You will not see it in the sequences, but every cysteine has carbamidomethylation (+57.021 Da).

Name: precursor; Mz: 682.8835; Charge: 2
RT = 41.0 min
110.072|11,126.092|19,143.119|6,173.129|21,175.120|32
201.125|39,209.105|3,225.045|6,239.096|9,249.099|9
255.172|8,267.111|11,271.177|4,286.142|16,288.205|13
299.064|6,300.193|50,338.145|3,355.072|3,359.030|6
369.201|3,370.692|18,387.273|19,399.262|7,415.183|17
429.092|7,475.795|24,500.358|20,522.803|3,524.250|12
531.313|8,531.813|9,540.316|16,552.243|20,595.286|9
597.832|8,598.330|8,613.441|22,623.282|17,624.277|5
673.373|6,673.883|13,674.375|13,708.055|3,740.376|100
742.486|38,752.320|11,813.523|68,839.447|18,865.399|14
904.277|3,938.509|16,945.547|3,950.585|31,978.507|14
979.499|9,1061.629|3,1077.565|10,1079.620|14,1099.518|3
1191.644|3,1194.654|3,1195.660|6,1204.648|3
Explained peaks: {"y1": 175.120, "y2": 288.205, "y3": 387.273, "y4": 500.358, "y5": 613.441, "y6": 742.486, "y7": 813.523, "y8": 950.585, "y8(2+)": 475.795, "y9": 1079.620, "y9(2+)": 540.316, "y10": 1194.654, "y10(2+)": 597.832, "b2": 286.142, "b3": 415.183, "b4": 552.243, "b5": 623.282, "b6": 752.320, "b9": 1077.565, "y2-17": 271.177, "y9-18(2+)": 531.313, "a1": 143.119, "a4": 524.250, "a5": 595.286, "prec-18(2+)": 673.883, "prec-17(2+)": 674.375, "int(HA)": 209.105, "int(EH-18)": 249.099, "int(EH)": 267.111, "int(EHA)": 338.145, "imm H": 110.072, "y9-18(2+) isotope": 531.813, "y10(2+) isotope": 598.330}
Best match: [Acetyl]-KDEHAELIVLR
Estimated confidence: 98%
PTMs: acetylation on the N-terminus
Theoretical neutral mass: 1363.7460 Da
Precursor error: +4.7 ppm
Matched intensity: 56%
Protein match: Sialidase-2 (NEU2, Q9Y3R4)
Species: Homo sapiens
Residues the ladder does not order: none

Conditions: Taxon: Homo sapiens. Digestion protease: trypsin. MS2 fragmentation method: HCD.